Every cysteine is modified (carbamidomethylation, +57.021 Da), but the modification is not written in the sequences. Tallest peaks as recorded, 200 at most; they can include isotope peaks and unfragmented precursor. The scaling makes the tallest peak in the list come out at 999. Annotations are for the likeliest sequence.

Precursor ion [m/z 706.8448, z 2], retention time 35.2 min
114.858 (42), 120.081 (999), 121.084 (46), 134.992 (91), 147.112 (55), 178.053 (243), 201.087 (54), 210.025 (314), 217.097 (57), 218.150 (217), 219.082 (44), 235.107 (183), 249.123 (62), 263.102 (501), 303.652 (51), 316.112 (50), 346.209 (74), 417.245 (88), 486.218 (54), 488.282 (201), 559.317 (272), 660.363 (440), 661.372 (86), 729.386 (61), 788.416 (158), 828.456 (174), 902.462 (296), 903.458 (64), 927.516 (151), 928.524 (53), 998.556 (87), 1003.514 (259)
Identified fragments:
ion	m/z
immonium F	120.081
b(2)+	263.102
y(7)+	660.363
y(9)+	902.462
y(6)+	559.317
y(10)+	1003.514
y(2)+	218.150
y(5)+	488.282
a(2)+	235.107
y(8)+	788.416
y(4)+	417.245
y(7)+ isotope	661.372
y(3)+	346.209
y(9)+ isotope	903.458
int(FT)	249.123
y(1)+	147.112
immonium F isotope	121.084
Best candidate: FDFTNQTAAAQAK (confidence 99%)
Theoretical neutral mass: 1411.6732 Da; Precursor error: +1.3 ppm; Bonds covered: 11 of 12; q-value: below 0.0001; Source protein: Phosphatase (RAM_47580, A0A9R0UFK4); Protein positions: 131-143; Neutral mass: 1411.675 Da; Residues the ladder does not order: F1-D2
Probably mixed in: AEDVAVVTPEQVR (2+, m/z 706.87): b(2)+ 201.087, b(3)+ 316.112, b(5)+ 486.218, y(6)+ 729.386, y(7)+ 828.456, y(9)+ 998.556

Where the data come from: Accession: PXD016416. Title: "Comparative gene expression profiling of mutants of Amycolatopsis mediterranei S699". The sample was obtained from Amycolatopsis mediterranei S699. Experimental condition: material: cells. Protein digestion was performed with trypsin. The instrument used was Q Exactive.